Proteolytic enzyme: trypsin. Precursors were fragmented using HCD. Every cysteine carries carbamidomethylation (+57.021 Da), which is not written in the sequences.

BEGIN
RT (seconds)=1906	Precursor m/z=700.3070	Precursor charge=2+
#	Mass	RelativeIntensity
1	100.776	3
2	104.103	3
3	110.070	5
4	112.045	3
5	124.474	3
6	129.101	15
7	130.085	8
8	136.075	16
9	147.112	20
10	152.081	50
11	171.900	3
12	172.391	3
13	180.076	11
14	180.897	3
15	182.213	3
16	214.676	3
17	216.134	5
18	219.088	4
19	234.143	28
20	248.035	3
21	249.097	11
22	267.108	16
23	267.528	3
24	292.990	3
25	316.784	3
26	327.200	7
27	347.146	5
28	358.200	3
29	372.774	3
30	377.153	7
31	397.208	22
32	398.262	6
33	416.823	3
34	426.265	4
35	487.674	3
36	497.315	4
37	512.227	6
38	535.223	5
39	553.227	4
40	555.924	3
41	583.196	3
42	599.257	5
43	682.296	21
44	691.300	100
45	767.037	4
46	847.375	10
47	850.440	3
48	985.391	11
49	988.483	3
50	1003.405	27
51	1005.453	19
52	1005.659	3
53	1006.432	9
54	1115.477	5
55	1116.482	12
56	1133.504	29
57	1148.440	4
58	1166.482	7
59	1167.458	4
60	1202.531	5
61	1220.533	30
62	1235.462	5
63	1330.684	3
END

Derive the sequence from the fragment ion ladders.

The uncharged mass of the precursor at m/z 700.3070 (2+) is 1398.599 Da.

y ions: C-terminus first, starting mass water plus a proton (19.018):
y1 147.112: +128.094 = K
y2 234.143: +87.031 = S
y3 397.208: +163.065 = Y
y4 512.227: +115.019 = D
y5 599.257: +87.030 = S
y7 847.375: +248.118 = a gap, perhaps F + T
y9 1005.453: +158.078 = a gap, perhaps A + S, or G + T
y10 1133.504: +128.051 = Q
y11 1220.533: +87.029 = S
From the last y ion to the whole peptide (MH+): 179.07 = H with the terminal +42.01

The b series is read from the N-terminus and starts from a proton (1.007):
b1 180.076: +179.069 = H with the terminal +42.01
b2 267.108: +87.032 = S
b 553.227: +286.119 = unidentified residues
b 1003.405: +450.178 = unidentified residues
b 1166.482: +163.077 = Y
Remaining mass between the last b ion and MH+ - H2O: 215.11 = a gap, perhaps K + S

Partial sequence: (ac)-HSQ<158.078><248.118>SDYSK.

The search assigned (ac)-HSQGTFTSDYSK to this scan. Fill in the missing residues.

GT accounts for the 158.078 gap (calc. 158.069).
FT accounts for the 248.118 gap (calc. 248.116).
Total: 1398.605 Da calculated, 1398.599 Da from the precursor.

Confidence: firm, 99%
Interpreted peaks: 147.112 [y1+], 234.143 [y2+], 397.208 [y3+], 512.227 [y4+], 599.257 [y5+], 847.375 [y7+], 1005.453 [y9+], 1133.504 [y10+], 1220.533 [y11+], 180.076 [b1+], 267.108 [b2+], 553.227 [b5+], 1003.405 [b9+], 1166.482 [b10+], 129.101 [y1-H2O+], 130.085 [y1-NH3+], 216.134 [y2-H2O+], 1115.477 [y10-H2O+], 1116.482 [y10-NH3+], 1202.531 [y11-H2O+], 249.097 [b2-H2O+], 377.153 [b3-H2O+], 535.223 [b5-H2O+], 682.296 [b6-H2O+], 985.391 [b9-H2O+], 1148.440 [b10-H2O+], 152.081 [a1+], 691.300 [prec-H2O++], 110.070 [H immonium], 136.075 [Y immonium]